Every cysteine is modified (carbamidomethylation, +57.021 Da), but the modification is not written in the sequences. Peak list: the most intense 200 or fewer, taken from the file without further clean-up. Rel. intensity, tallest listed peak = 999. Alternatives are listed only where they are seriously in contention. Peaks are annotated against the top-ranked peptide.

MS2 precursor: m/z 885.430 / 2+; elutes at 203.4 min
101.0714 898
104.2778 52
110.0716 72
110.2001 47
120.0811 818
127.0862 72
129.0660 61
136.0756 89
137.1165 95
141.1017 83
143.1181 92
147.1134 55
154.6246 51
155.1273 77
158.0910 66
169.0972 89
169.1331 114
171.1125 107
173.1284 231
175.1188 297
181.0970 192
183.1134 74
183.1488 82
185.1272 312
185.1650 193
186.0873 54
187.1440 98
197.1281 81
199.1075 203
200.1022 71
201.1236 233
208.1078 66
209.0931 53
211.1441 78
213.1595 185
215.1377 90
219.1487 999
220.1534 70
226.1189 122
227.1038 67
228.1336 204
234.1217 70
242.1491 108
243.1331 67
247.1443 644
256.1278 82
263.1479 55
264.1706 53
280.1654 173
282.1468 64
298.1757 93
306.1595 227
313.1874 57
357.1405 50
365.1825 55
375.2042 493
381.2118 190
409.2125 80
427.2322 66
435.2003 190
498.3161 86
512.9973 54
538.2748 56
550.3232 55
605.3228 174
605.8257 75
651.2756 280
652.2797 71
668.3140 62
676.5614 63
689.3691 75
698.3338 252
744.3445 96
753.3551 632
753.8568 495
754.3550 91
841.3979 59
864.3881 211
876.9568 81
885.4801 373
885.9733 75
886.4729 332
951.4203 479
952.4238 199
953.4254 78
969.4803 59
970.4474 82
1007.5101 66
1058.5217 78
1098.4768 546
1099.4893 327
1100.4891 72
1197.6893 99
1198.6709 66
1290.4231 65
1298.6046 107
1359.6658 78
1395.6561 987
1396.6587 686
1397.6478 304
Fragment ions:
ion	m/z
y1	175.1188
y2	306.1595
y3	435.2003
y5	651.2756
y7	864.3881
y8	951.4203
y11	1298.6046
y12	1395.6561
y12^2	698.3338
b2	247.1443
b3	375.2042
y1-17	158.0910
y13-18^2	753.3551
a2	219.1487
int PT-28	171.1125
int TV-28	173.1284
int PT-18	181.0970
int TV-18	183.1134
int PT	199.1075
int TV	201.1236
int QP	226.1189
int VQ	228.1336
int PTV-18	280.1654
int PTV	298.1757
imm. Q	101.0714
imm. F	120.0811
a2 13C	220.1534
y5 13C	652.2797
y13-18^2 13C	753.8568
y13-18^2 13C2	754.3550
y8 13C	952.4238
y8 13C2	953.4254
y12 13C	1396.6587
ID: FVQPTVFSNVTDEMR (confidence 0.99)
Modifications: none
Explained intensity: 61%
Bonds covered: 9 of 14
Organism: Homo sapiens
Precursor neutral mass: 1768.845 Da
Stretches of unproven order: F1-V2, T5-F7, N9-V10, T11-D12

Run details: Organism: Homo sapiens. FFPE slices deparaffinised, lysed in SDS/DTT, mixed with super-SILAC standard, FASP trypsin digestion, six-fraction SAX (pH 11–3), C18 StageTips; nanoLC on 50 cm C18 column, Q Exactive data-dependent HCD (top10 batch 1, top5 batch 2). Sample details: material: formalin-fixed paraffin-embedded tumor tissue; clinical group: diffuse large B-cell lymphoma; mixed: patient tumor and super-SILAC cell line standard; extract: tryptic peptides, strong anion exchange fractionation. Precursors were fragmented using HCD.